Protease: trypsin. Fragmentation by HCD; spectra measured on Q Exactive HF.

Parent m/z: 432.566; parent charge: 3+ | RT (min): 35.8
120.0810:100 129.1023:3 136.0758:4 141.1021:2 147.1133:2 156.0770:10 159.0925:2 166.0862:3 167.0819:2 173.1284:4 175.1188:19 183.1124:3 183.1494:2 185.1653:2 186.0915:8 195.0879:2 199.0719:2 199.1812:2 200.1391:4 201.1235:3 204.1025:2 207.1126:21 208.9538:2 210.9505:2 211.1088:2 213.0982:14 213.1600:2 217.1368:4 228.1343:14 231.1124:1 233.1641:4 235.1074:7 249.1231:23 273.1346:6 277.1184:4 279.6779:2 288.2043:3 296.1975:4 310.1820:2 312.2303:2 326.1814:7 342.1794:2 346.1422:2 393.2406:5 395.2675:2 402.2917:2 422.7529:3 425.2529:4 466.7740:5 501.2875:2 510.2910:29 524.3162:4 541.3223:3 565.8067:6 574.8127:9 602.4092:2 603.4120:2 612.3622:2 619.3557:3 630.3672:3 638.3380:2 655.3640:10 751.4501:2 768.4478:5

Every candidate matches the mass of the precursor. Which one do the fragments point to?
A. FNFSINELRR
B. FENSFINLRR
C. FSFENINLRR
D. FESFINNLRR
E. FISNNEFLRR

Select D (FESFINNLRR). How many b and y ions match? 2 for A, 5 for B, 5 for C, 7 for D and 2 for E.

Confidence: almost certain
Labelled peaks: {"imm(F)": 120.0810, "y1": 175.1188, "int(IN-CO)": 200.1391, "int(SF-CO)": 207.1126, "int(IN)": 228.1343, "int(SF)": 235.1074, "a2": 249.1231, "b2": 277.1184, "y4(2+)": 279.6779, "int(INN)": 342.1794, "b3-H2O": 346.1422, "y6(2+)": 393.2406, "y7(2+)": 466.7740, "y8-H2O(2+)": 501.2875, "y8(2+)": 510.2910, "y4-NH3": 541.3223, "y9-H2O(2+)": 565.8067, "y9(2+)": 574.8127, "y5-NH3": 655.3640, "y6-NH3": 768.4478}